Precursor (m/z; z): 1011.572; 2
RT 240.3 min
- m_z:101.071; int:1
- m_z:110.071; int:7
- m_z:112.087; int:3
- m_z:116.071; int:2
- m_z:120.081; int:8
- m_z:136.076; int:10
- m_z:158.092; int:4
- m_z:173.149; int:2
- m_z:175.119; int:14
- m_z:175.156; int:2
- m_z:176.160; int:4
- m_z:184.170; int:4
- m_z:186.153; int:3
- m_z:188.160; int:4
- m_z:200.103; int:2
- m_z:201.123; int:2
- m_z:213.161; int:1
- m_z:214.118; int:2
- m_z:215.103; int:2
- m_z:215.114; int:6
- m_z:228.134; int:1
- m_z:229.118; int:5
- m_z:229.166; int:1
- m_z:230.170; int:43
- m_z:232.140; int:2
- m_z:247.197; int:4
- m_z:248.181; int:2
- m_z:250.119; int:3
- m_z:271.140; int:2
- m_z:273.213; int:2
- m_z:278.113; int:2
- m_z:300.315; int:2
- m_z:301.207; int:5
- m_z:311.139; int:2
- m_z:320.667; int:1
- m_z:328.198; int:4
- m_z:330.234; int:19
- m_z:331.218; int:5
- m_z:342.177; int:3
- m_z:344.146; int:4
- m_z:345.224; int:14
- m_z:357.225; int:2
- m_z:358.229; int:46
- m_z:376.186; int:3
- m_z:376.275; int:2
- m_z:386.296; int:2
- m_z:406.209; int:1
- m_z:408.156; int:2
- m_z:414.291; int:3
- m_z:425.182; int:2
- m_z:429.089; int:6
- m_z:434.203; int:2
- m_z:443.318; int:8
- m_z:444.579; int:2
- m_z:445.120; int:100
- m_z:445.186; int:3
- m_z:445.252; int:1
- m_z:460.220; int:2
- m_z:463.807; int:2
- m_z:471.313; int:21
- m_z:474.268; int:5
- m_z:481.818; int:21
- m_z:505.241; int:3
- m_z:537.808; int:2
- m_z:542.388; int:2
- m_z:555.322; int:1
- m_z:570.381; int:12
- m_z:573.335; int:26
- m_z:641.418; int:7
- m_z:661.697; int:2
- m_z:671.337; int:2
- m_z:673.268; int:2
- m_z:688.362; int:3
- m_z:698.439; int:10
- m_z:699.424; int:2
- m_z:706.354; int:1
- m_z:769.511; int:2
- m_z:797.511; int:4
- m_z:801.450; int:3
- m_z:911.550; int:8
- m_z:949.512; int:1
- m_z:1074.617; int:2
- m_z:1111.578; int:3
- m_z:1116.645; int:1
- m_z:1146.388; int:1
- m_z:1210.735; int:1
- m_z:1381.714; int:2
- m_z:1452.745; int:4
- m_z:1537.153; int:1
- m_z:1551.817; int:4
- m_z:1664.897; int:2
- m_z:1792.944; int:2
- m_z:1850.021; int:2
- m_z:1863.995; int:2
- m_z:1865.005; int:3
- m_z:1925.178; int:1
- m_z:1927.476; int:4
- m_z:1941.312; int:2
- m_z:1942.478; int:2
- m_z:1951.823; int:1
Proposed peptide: [TMT6plex]-QIVAGVNYFLDVELGR
Estimated probability: 0.90
Explained intensity: 59%
Bonds covered: 15 of 15
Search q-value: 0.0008
Source protein: Cystatin-C (CST3, P01034)
Residues: 81-96
Protein's organism: Homo sapiens
Measured neutral mass: 2021.129 Da
Residues whose order the peaks leave open: none
Fragment assignments: imm. Q at 101.071, imm. R-17 at 112.087, imm. F at 120.081, imm. Y at 136.076, y1-17 at 158.092, y1 at 175.119, LD-28 internal at 201.123, IV internal at 213.161, VN internal at 214.118, DV internal at 215.103, y2-17 at 215.114, VAG internal at 228.134, LD internal at 229.118, cleaved tag at 230.170, y2 at 232.140, NY-28 internal at 250.119, GVN internal at 271.140, NY internal at 278.113, YF internal at 311.139, y3-17 at 328.198, a1 at 330.234, AGVN internal at 342.177, DVE internal at 344.146, y3 at 345.224, b1 at 358.229, FLD internal at 376.186, NYF internal at 425.182, GVNY internal at 434.203, a2 at 443.318, b2 at 471.313, y4 at 474.268, a3 at 542.388, y5-18 at 555.322, b3 at 570.381, y5 at 573.335, b4 at 641.418, y6-17 at 671.337, y6 at 688.362, b5 at 698.439, a6 at 769.511, b6 at 797.511, y7 at 801.450, b7 at 911.550, b8 at 1074.617, y9 at 1111.578, y12 at 1381.714, y13 at 1452.745, y14 at 1551.817, y15 at 1664.897

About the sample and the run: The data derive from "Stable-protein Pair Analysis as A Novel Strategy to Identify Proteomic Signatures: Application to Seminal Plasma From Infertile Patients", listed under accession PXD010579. Organism of origin: Homo sapiens. Cell-free seminal plasma; reduction with TCEP, alkylation with IAA, acetone precipitation, trypsin digestion; TMT 10-plex labelling, C18 clean-up; nano-LC C18 320 min gradient on LTQ-Orbitrap Velos, positive mode, top-50 HCD MS2. Experimental condition: material: seminal plasma. Proteolysis: trypsin. The mass spectrometer used was LTQ Orbitrap Velos, with HCD as the fragmentation method.